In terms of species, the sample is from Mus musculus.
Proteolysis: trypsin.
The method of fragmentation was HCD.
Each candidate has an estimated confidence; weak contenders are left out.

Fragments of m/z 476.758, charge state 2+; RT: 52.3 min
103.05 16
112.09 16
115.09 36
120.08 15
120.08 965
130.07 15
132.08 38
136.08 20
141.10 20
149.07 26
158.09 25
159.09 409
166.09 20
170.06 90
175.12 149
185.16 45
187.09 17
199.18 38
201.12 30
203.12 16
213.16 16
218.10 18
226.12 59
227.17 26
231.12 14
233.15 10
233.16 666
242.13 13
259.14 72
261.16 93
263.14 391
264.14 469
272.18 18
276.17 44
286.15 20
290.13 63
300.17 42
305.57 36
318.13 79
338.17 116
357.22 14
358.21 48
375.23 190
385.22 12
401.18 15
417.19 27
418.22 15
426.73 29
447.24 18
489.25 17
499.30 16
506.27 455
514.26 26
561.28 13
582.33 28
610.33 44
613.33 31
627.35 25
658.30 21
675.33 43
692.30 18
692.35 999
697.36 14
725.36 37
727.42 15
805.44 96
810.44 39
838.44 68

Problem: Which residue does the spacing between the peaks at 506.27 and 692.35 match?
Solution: Peak-to-peak difference 186.08; matches tryptophan (W), residue mass 186.08.

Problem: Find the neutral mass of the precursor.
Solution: 951.501 Da = 2 × (m/z − 1.00728).

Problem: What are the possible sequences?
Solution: FLWMVTR (very strong, 99%)

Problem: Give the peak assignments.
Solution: 112.09 imm R-NH3; 120.08 imm F; 158.09 y1-NH3; 159.09 imm W; 175.12 y1; 201.12 internal-VT; 203.12 internal-MV-CO; 231.12 internal-MV; 233.16 a2; 259.14 y2-NH3; 261.16 b2; 272.18 internal-LW-CO; 276.17 y2; 290.13 internal-WM-CO; 300.17 internal-LW; 318.13 internal-WM; 338.17 y5-NH3^2; 357.22 y3-H2O; 358.21 y3-NH3; 375.23 y3; 417.19 internal-WMV; 447.24 b3; 489.25 y4-NH3; 506.27 y4; 675.33 y5-NH3; 692.35 y5; 805.44 y6